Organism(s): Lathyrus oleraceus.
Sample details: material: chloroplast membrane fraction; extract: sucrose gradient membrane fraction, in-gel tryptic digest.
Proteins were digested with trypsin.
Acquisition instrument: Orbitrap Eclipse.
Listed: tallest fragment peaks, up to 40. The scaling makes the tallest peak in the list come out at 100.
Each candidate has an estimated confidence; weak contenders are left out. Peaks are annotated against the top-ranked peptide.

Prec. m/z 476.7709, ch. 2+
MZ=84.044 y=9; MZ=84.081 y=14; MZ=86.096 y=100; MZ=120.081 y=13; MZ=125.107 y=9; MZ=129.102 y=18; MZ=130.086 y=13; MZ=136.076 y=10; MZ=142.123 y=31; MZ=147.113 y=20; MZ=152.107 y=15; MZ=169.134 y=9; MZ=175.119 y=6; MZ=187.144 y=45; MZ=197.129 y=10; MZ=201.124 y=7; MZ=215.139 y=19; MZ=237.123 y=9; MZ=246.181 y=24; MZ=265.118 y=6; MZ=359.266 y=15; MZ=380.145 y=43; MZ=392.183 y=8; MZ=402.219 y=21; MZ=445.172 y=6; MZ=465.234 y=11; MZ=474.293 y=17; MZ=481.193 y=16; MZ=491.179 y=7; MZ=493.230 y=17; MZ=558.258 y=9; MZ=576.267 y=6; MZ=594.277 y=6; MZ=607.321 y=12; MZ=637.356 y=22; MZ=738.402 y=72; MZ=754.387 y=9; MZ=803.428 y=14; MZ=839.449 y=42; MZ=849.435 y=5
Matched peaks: 147.113 [y1 +K]; 246.181 [y2 +V]; 359.266 [y3 +I]; 474.293 [y4 +D]; 637.356 [y5 +Y]; 738.402 [y6 +T]; 839.449 [y7 +T]; 215.139 [b2 +LT]; 594.277 [b5 +TYD]; 129.102 [y1-H2O]; 130.086 [y1-NH3]; 197.129 [b2-H2O]; 576.267 [b5-H2O]; 187.144 [a2]; 237.123 [internal TY-CO]; 265.118 [internal TY]; 380.145 [internal TYD]; 392.183 [internal YDI]; 481.193 [internal TTYD]; 493.230 [internal TYDI]; 84.081 [Imm-K-NH3]; 86.096 [Imm-L/I]; 136.076 [Imm-Y]
Candidates:
  LTTYDIVK (confidence 99%)
Elemental formula: C44H73N9O14 | Theoretical neutral mass: 951.5277 Da | Explained intensity: 74% | From protein: Uncharacterized protein (KIW84_076701, A0A9D4W0K0) | Protein positions: 348-355 | Protein's organism: Pisum sativum